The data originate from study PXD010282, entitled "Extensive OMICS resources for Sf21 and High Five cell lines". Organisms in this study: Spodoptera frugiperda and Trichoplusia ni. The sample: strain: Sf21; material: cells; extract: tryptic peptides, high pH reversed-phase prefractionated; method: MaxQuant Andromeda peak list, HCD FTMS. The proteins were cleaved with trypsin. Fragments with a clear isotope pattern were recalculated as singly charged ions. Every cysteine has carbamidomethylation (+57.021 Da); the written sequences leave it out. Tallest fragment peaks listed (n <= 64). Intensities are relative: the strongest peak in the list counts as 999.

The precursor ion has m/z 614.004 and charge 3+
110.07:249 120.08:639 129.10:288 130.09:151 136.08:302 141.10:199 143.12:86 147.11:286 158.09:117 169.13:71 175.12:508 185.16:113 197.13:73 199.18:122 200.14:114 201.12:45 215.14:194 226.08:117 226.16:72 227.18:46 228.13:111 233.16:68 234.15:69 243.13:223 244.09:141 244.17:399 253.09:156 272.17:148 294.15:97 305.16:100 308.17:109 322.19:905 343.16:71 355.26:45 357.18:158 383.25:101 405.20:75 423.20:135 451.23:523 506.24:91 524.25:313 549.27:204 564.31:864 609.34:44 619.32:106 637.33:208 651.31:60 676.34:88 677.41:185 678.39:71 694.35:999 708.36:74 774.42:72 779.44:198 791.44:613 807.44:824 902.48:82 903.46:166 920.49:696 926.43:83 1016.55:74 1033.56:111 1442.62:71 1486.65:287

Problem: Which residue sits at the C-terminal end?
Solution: R = arginine.

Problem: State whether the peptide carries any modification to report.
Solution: None.

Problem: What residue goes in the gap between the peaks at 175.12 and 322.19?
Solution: gap=147.07; residue=phenylalanine (F); residue mass=147.07

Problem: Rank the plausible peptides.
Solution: AVHDTLGIIENLIEFR
Confidence in the match: almost certain
Other contenders: none

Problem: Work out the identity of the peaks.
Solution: {"110.07": "imm(H)", "120.08": "imm(F)", "143.12": "a2", "158.09": "y1-NH3", "175.12": "y1", "197.13": "internal TL-H2O", "199.18": "internal II-CO", "200.14": "internal NL-CO", "215.14": "internal TL", "226.08": "internal EN-H2O", "227.18": "internal II", "228.13": "internal NL", "243.13": "internal IE", "244.09": "internal EN", "253.09": "internal HD", "305.16": "y2-NH3", "308.17": "b3", "322.19": "y2", "357.18": "internal IEN", "423.20": "b4", "451.23": "y3", "506.24": "b5-H2O", "524.25": "b5", "564.31": "y4", "609.34": "a6", "619.32": "b6-H2O", "637.33": "b6", "676.34": "b7-H2O", "694.35": "b7", "774.42": "y6-NH3", "779.44": "a8", "791.44": "y6", "807.44": "b8", "902.48": "y7-H2O", "903.46": "y7-NH3", "920.49": "y7", "1016.55": "y8-NH3", "1033.56": "y8"}

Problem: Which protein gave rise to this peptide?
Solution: Beta-catenin-like protein 1 (SFRICE_000404, A0A2H1WDF2, Spodoptera frugiperda), residues 226 to 241; it is shared, with other genes numbering 1.

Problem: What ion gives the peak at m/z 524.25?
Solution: Ion b5 is the peak at m/z 524.25: the first 5 residues (AVHDT), charge 1+.

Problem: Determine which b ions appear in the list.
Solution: b3, b4, b5, b6, b7 and b8.

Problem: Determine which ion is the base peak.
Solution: m/z 694.35 corresponds to b7, i.e. the first 7 residues (AVHDTLG), charge 1+.